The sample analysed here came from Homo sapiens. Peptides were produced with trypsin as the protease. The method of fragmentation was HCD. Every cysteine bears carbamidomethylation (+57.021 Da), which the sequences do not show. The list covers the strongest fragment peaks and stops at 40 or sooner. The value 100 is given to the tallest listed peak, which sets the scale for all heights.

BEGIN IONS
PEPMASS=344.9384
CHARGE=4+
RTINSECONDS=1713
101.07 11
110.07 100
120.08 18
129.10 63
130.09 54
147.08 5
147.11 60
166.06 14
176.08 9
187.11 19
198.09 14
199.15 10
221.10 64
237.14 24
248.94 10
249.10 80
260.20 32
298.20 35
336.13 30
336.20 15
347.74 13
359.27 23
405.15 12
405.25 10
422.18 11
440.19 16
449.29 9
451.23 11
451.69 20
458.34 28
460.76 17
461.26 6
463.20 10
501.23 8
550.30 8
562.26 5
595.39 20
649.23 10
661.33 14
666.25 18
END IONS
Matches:
- QHSSQDVHVVLK: 0.99
Chemical formula: C59H97N19O19 | Source protein: NSFL1 cofactor p47 (NSFL1C, Q9UNZ2) | Position in protein: 174-185 | Protein's organism: Homo sapiens | Measured neutral mass: 1375.724 Da | Residues the ladder does not order: Q1-S4
Peak annotations:
  147.11 y1
  260.20 y2
  359.27 y3
  458.34 y4
  595.39 y5
  298.20 y5(2+)
  347.74 y6(2+)
  405.25 y7(2+)
  440.19 b4
  129.10 y1-H2O
  130.09 y1-NH3
  460.76 y8-NH3(2+)
  249.10 b2-NH3
  336.13 b3-NH3
  422.18 b4-H2O
  666.25 b6-NH3
  451.69 b8-NH3(2+)
  501.23 b9-NH3(2+)
  101.07 a1
  199.15 internal VV
  237.14 internal VH
  336.20 internal VHV
  449.29 internal HVVL
  451.23 internal DVHV
  110.07 H immonium